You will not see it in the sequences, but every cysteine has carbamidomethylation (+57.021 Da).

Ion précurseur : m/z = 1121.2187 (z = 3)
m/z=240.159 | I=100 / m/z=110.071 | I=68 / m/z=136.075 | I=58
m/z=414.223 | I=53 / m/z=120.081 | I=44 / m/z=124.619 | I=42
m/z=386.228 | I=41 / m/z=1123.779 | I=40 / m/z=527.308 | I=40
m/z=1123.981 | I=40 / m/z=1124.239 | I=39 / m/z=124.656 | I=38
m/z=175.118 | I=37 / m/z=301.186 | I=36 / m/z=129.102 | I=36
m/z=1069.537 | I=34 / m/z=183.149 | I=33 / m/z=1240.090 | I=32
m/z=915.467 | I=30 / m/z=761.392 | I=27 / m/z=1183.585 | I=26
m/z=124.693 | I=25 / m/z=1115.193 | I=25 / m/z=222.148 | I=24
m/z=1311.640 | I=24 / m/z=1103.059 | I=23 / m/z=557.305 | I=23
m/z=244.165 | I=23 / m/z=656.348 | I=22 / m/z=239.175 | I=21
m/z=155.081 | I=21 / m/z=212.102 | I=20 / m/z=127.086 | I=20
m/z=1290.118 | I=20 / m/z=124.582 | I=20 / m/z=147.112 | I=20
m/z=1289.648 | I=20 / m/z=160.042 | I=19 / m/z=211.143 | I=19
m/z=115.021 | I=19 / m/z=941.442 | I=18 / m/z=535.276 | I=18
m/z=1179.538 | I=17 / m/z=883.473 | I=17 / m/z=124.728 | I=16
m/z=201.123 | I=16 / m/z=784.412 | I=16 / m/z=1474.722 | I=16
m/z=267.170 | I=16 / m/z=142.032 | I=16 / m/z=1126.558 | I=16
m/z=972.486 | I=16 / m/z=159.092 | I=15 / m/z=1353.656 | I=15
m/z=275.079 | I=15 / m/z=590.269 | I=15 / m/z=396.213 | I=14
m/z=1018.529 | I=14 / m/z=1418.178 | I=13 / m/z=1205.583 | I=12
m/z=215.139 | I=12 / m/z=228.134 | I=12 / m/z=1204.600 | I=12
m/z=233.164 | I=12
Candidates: unidentified
Neutral mass: 3360.634 Da

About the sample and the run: Sample organism: Homo sapiens. Experimental condition: strain: Expi293F; material: purified recombinant PBAF complex bound to acetylated nucleosome; treatment: DSS cross-linking with ADP-BeF3. Protease for the digest: trypsin. MS/MS on Q Exactive, fragmentation by HCD.